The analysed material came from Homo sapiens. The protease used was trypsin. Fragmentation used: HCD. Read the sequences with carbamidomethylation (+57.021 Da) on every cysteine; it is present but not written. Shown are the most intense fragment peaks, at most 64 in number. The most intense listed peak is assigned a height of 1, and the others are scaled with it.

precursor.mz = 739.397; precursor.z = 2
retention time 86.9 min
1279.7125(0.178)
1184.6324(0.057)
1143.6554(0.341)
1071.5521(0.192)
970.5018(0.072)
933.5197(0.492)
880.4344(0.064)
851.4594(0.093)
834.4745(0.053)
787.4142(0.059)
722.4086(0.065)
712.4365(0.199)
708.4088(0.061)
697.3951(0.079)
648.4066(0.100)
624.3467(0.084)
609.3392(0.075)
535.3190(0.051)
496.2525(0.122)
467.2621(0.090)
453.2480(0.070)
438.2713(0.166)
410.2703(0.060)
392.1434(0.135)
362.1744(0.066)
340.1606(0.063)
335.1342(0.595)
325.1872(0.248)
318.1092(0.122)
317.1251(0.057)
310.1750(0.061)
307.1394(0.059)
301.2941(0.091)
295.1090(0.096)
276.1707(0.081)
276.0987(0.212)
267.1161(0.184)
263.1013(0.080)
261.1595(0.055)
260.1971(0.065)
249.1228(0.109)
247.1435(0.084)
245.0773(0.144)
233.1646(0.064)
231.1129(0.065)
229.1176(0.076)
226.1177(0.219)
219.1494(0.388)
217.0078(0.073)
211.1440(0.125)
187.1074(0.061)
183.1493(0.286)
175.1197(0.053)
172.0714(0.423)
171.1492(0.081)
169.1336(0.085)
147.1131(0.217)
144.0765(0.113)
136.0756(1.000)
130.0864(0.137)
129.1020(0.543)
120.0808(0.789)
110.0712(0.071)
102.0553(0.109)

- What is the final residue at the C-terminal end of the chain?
  K = lysine.

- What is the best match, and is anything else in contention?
  NGYPIPQVIWYK
P(correct): 99%
Close rivals: n/a

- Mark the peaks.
  - 136.0756: Imm-Y
- 335.1342: b3
- 129.1020: y1-H2O
- 933.5197: y7
- 172.0714: b2
- 1143.6554: y9
- 325.1872: int. PQV
- 147.1131: y1
- 438.2713: int. IPQV
- 130.0864: y1-NH3
- 496.2525: y3
- 318.1092: b3-NH3
- 144.0765: a2
- 648.4066: int. PIPQVI
- 467.2621: y7^2
- 624.3467: int. PQVIW
- 609.3392: y4
- 310.1750: y2
- 708.4088: y5
- 787.4142: int. PQVIWY
- 307.1394: a3
- 317.1251: b3-H2O

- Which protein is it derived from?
  Cell surface glycoprotein MUC18 (MCAM, P43121), residues 165 to 176.

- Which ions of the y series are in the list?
  y1, y2, y3, y4, y5, y7 and y9.